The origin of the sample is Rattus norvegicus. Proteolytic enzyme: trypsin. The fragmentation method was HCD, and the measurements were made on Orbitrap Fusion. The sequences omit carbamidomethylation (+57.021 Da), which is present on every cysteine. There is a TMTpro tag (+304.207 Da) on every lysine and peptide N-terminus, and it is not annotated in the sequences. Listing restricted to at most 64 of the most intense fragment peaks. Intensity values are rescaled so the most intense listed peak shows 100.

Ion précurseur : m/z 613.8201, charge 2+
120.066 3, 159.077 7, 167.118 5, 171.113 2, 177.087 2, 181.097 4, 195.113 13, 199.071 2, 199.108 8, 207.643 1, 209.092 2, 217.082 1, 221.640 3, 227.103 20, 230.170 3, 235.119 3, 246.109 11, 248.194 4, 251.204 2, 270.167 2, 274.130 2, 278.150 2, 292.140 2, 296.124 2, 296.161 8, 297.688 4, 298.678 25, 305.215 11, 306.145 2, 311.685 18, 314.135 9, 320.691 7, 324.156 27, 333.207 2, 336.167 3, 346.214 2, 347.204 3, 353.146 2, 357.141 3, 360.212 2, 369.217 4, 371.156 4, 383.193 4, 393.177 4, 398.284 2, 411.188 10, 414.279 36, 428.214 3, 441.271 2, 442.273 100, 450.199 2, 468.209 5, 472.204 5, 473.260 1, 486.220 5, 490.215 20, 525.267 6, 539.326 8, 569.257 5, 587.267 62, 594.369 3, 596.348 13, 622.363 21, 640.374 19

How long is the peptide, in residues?
Residue count: 9.

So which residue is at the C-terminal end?
Threonine, written T.

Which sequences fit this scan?
* HPTPPESGT [99%]

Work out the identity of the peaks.
120.066 [y1 +T], 177.087 [y2 +G], 490.215 [y5 +PES], 587.267 [y6 +P], 442.273 [b1 +H], 539.326 [b2 +P], 640.374 [b3 +T], 369.217 [b4++ +P], 159.077 [y2-H2O], 246.109 [y3-H2O], 472.204 [y5-H2O], 569.257 [y6-H2O], 622.363 [b3-H2O], 360.212 [b4-H2O++], 473.260 [b6-H2O++], 414.279 [a1], 167.118 [int(PP-CO)], 171.113 [int(PT-CO)], 181.097 [int(PT-H2O)], 195.113 [int(PP)], 199.071 [int(ES-H2O)], 199.108 [int(PT)], 209.092 [int(PE-H2O)], 217.082 [int(ES)], 227.103 [int(PE)], 278.150 [int(PTP-H2O)], 296.124 [int(PES-H2O)], 296.161 [int(PTP)], 306.145 [int(PPE-H2O)], 314.135 [int(PES)], 324.156 [int(PPE)], 371.156 [int(PESG)], 411.188 [int(PPES)], 468.209 [int(PPESG)], 305.215 [cleaved tag]